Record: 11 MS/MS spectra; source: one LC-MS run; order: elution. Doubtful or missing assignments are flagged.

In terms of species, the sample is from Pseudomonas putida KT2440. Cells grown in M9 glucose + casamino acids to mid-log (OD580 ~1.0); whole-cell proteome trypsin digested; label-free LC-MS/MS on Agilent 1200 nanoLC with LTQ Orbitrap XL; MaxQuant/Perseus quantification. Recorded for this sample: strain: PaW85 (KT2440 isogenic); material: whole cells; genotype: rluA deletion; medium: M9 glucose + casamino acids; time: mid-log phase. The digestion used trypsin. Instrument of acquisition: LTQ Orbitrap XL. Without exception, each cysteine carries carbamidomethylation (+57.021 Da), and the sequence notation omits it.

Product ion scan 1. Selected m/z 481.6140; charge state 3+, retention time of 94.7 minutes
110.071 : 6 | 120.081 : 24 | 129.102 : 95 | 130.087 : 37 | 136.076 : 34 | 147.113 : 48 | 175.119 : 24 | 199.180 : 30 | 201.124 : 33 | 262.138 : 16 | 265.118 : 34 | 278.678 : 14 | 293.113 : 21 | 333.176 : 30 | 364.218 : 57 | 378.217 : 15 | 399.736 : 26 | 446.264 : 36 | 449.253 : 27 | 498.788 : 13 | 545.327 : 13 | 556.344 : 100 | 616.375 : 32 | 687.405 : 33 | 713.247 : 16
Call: MRKPELAAVIADK via the M+1 peak
Probability: 99%
Fragment ions: 129.102 -> y1-H2O; 130.087 -> y1-NH3; 147.113 -> y1; 262.138 -> y2; 333.176 -> y3; 378.217 -> b6++; 446.264 -> y4; 449.253 -> b8++; 498.788 -> b9++; 545.327 -> y5; 616.375 -> y6; 687.405 -> y7

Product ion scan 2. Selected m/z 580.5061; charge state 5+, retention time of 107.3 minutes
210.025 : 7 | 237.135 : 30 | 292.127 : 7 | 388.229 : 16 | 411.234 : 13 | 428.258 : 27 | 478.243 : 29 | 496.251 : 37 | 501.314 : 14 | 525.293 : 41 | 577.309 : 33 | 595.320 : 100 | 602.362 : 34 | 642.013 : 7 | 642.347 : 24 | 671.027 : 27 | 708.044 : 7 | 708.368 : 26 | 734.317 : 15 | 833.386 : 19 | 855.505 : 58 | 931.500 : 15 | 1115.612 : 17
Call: HVTGTVYQSPEKGPDGKPYPGVTLNVR via the M+2 peak
Probability: 90%
Fragment ions: 237.135 -> b2; 292.127 -> int. YQ; 388.229 -> y3; 428.258 -> y8++; 478.243 -> b5-H2O; 496.251 -> b5; 501.314 -> y4; 577.309 -> b6-H2O; 595.320 -> b6; 602.362 -> y5; 642.013 -> y18+++; 642.347 -> y18+++ isotope; 671.027 -> y19+++; 855.505 -> y8; 1115.612 -> y10

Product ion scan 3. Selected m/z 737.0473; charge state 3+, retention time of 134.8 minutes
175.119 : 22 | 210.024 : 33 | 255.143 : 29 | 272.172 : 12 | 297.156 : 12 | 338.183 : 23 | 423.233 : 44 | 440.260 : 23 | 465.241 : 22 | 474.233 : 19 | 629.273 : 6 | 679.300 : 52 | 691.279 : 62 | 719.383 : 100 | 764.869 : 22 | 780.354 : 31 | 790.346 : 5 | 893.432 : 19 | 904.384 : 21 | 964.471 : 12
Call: KYPQALAVSQSAALTPEDYR via the M+1 peak
Probability: 90%
Fragment ions: 175.119 -> y1; 297.156 -> int. PQA; 338.183 -> y2; 474.233 -> y8-NH3++; 679.300 -> y5; 780.354 -> y6; 893.432 -> y7; 964.471 -> y8

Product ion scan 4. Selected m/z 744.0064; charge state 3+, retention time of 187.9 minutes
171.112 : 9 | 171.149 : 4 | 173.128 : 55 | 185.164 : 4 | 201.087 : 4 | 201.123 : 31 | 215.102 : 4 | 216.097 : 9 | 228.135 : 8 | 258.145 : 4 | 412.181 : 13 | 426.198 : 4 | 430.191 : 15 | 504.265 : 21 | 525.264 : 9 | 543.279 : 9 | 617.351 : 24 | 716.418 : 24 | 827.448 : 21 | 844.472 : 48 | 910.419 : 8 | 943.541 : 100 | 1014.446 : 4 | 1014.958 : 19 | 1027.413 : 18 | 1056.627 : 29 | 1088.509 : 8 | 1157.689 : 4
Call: TVFVDHGQGFISMFCHMSK via the M+2 peak
Probability: 60%
Also possible: anything else (40%)
Fragment ions: 173.128 -> a2; 201.123 -> b2; 1014.446 -> y17++; 1027.413 -> y8; 1088.509 -> b10

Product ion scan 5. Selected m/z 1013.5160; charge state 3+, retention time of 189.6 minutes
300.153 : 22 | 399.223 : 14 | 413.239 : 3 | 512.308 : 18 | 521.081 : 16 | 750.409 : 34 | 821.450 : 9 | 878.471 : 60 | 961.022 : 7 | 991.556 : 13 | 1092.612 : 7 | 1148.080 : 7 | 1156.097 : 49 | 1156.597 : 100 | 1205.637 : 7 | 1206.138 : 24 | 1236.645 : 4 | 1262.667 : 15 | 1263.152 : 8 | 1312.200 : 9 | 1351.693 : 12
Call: IYPVHEFQESTLQLDGSTLGAPITTYR via the M+2 peak
Probability: 90%
Fragment ions: 413.239 -> int. PITT; 750.409 -> y6; 821.450 -> y7; 878.471 -> y8; 991.556 -> y9; 1092.612 -> y10; 1236.645 -> y12; 1351.693 -> y13

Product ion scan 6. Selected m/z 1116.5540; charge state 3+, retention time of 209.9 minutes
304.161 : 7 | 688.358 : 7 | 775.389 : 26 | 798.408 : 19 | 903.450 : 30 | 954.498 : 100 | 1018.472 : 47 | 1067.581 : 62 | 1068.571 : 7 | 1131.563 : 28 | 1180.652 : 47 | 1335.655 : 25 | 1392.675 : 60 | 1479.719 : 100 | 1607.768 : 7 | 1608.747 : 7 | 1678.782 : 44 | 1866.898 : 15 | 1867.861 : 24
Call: LRDDANIGVLINNAGMAQSGGFLDQSAEAIER via the M+2 peak
Probability: 85%
Also possible: LRDDANIGVLINN[+0.9840]AGMAQSGGFLDQSAEAIER via the M+1 peak (5%); LRDDANIGVLIN[+0.9840]NAGMAQSGGFLDQSAEAIER via the M+1 peak (5%)
Fragment ions for the leading candidate: 304.161 -> y2; 688.358 -> y6; 775.389 -> y7; 798.408 -> b7; 903.450 -> y8; 954.498 -> b9; 1018.472 -> y9; 1067.581 -> b10; 1131.563 -> y10; 1180.652 -> b11; 1335.655 -> y12; 1392.675 -> y13; 1479.719 -> y14; 1607.768 -> y15; 1678.782 -> y16; 1866.898 -> y18

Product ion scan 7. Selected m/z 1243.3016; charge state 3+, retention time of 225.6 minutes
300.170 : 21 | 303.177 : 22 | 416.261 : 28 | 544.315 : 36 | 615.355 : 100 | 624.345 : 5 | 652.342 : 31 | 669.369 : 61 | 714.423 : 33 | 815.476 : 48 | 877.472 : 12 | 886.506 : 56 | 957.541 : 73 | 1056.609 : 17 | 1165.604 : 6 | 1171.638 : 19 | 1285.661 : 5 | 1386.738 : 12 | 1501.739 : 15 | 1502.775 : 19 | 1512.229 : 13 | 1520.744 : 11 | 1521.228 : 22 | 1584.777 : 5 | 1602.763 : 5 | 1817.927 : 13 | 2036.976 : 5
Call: IWVGNVPVGGDAPIAVQSM[+15.9949]TNTDTNDVAATVAQIQR via the M+3 peak
Probability: 85%
Also possible: anything else (15%)
Fragment ions: 300.170 -> b2; 303.177 -> y2; 416.261 -> y3; 544.315 -> y4; 615.355 -> y5; 652.342 -> b6-NH3; 669.369 -> b6; 714.423 -> y6; 815.476 -> y7; 886.506 -> y8; 957.541 -> y9; 1056.609 -> y10; 1165.604 -> b12; 1171.638 -> y11; 1285.661 -> y12; 1386.738 -> y13; 1501.739 -> y14; 1584.777 -> y15-H2O

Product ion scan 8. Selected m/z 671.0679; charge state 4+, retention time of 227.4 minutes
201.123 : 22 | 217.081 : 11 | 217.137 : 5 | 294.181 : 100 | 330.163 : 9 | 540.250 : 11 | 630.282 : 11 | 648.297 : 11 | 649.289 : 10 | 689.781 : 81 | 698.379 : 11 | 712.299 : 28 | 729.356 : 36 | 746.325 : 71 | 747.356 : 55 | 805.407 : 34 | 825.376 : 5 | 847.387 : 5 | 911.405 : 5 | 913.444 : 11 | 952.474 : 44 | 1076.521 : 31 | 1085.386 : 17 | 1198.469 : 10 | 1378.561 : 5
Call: EGDKFAVLTDILGDEDHLGDMDFK via the M+1 peak
Probability: 90%
Fragment ions: 217.081 -> int. TD; 294.181 -> y2; 330.163 -> int. LTD; 540.250 -> y4; 630.282 -> b6-H2O; 648.297 -> b6; 689.781 -> y12++; 712.299 -> y6; 729.356 -> b7-H2O; 746.325 -> y13++; 747.356 -> b7; 825.376 -> y7; 1076.521 -> b10; 1378.561 -> y12

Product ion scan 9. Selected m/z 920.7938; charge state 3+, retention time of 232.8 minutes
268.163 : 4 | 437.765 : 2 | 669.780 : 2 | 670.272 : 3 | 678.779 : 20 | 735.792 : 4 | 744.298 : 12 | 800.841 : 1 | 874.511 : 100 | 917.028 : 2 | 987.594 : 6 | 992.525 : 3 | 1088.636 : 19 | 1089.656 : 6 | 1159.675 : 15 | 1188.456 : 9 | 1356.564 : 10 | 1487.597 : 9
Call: TADNWHAYNDPAMIATLPAAALLYR via the M+1 peak
Probability: 90%
Fragment ions: 669.780 -> b12-H2O++; 670.272 -> b12-NH3++; 678.779 -> b12++; 735.792 -> b13-NH3++; 744.298 -> b13++; 800.841 -> b14++; 874.511 -> y8; 987.594 -> y9; 1088.636 -> y10; 1159.675 -> y11; 1188.456 -> b10; 1356.564 -> b12; 1487.597 -> b13

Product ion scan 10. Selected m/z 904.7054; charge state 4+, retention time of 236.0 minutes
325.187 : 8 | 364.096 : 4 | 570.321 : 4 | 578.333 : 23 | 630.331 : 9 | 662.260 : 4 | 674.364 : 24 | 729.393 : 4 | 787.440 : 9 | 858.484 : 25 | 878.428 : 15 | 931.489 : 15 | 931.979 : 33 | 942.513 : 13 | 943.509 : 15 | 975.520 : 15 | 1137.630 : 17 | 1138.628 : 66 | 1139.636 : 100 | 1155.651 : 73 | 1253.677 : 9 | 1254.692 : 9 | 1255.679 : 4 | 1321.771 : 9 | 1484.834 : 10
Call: MCEQLLQGGAPGLHFYTLNQAEPSLAIWNNLK via the M+2 peak
Probability: 55%
Also possible: anything else (45%)
Fragment ions: 578.333 -> y10++; 662.260 -> b5; 674.364 -> y5; 787.440 -> y6; 858.484 -> y7; 1137.630 -> y10-H2O; 1138.628 -> y10-NH3; 1139.636 -> y10-NH3 isotope; 1155.651 -> y10

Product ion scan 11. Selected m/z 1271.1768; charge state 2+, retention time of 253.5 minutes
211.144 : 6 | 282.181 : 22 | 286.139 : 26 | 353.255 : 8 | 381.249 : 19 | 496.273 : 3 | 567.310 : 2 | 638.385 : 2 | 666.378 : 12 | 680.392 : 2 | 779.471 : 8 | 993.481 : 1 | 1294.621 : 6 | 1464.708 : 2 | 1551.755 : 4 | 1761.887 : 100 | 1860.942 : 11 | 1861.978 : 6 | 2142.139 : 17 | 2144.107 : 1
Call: DGLIPLAVPLSAVTAENGQAYVWR via the M+1 peak
Probability: 90%
Fragment ions: 211.144 -> int. IP; 282.181 -> int. PLA; 286.139 -> b3; 381.249 -> int. GLIP; 496.273 -> b5; 680.392 -> b7; 779.471 -> b8; 993.481 -> y8; 1294.621 -> y11; 1464.708 -> y13; 1551.755 -> y14; 1761.887 -> y16; 1860.942 -> y17; 2142.139 -> y20